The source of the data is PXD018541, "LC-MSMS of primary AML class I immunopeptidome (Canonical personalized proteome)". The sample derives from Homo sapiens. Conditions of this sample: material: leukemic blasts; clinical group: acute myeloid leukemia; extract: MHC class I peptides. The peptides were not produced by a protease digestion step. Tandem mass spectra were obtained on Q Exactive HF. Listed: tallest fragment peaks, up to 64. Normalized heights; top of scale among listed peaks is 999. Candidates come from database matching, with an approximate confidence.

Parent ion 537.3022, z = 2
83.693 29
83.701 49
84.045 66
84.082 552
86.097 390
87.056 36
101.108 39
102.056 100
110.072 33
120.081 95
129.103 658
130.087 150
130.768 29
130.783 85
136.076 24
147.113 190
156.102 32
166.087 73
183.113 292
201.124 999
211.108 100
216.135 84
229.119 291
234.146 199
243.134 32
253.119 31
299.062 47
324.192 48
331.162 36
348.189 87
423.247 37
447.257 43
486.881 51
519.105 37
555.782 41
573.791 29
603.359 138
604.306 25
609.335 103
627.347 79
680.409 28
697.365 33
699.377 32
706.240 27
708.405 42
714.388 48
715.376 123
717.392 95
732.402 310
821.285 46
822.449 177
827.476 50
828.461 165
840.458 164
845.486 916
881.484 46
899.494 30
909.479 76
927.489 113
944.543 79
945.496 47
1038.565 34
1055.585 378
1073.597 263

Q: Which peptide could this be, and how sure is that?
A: EVLERVNSK
Probability correct: 99%

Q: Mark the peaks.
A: 84.045 imm. E-H2O, 84.082 imm. K-NH3, 86.097 imm. L/I, 87.056 imm. N, 101.108 imm. K, 102.056 a1, 129.103 y1-H2O, 130.087 y1-NH3, 147.113 y1, 201.124 a2, 211.108 b2-H2O, 216.135 y2-H2O, 229.119 b2, 234.146 y2, 243.134 internal-LE, 324.192 b3-H2O, 331.162 y3-NH3, 348.189 y3, 423.247 y7^2+, 447.257 y4, 603.359 y5, 609.335 b5-H2O, 627.347 b5, 708.405 b6-H2O, 714.388 y6-H2O, 715.376 y6-NH3, 732.402 y6, 822.449 b7-H2O, 827.476 y7-H2O, 828.461 y7-NH3, 840.458 b7, 845.486 y7, 899.494 a8, 909.479 b8-H2O, 927.489 b8, 1073.597 parent

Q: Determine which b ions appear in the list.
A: b2, b5, b7 and b8.